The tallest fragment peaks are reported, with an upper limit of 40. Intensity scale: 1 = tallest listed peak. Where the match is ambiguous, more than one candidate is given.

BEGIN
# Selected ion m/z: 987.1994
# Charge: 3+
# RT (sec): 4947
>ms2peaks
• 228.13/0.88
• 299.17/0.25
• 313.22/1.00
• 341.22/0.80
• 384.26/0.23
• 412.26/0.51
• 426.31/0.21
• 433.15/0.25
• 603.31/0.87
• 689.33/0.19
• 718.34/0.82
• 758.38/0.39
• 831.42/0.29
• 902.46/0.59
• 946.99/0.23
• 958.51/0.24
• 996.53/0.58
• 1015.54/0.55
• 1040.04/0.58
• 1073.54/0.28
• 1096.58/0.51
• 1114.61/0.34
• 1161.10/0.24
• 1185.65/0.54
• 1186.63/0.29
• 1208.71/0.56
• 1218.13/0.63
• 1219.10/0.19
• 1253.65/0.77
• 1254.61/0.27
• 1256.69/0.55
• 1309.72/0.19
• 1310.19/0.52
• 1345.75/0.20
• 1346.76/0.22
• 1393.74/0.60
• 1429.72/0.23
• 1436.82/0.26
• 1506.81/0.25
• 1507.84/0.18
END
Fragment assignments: y5 603.31, y6 718.34, y7 831.42, y8 902.46, y9 1015.54, y10 1114.61, y11 1185.65, y12 1256.69, y13 1393.74, y14 1506.81, y18²⁺ 946.99, y19²⁺ 996.53, y20²⁺ 1040.04, y21²⁺ 1096.58, y22²⁺ 1161.10, y23²⁺ 1218.13, y24²⁺ 1253.65, y25²⁺ 1310.19, b3 228.13, b4 341.22, a4 313.22, int(LAN) 299.17, int(ILAN) 412.26
Top hit: IGGILANELSVDEAALHAAVIAIN[+0.9840]EAIDR (confident)
PTMs: deamidation on N24
Molecular formula: C129H215N35O44
Theoretical neutral mass: 2958.5662 Da
Precursor error: +3.4 ppm
Explained intensity: 75%
Organism: Homo sapiens
Measured neutral mass: 2958.576 Da
Residues the ladder does not order: I1-G3, D12-A15, E25-R29

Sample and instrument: Taxonomy: Homo sapiens. Experimental condition: strain: HCA2-hTert; material: primary fibroblasts; genotype: ATG7 knockout; treatment: heavy SILAC labeling (13C6 Arg, 13C6 Lys); time: 2 days of labeling; medium: SILAC MEM with 15% dialyzed FBS; setting: confluent quiescent culture. For digestion, trypsin was used. Fragmented using HCD.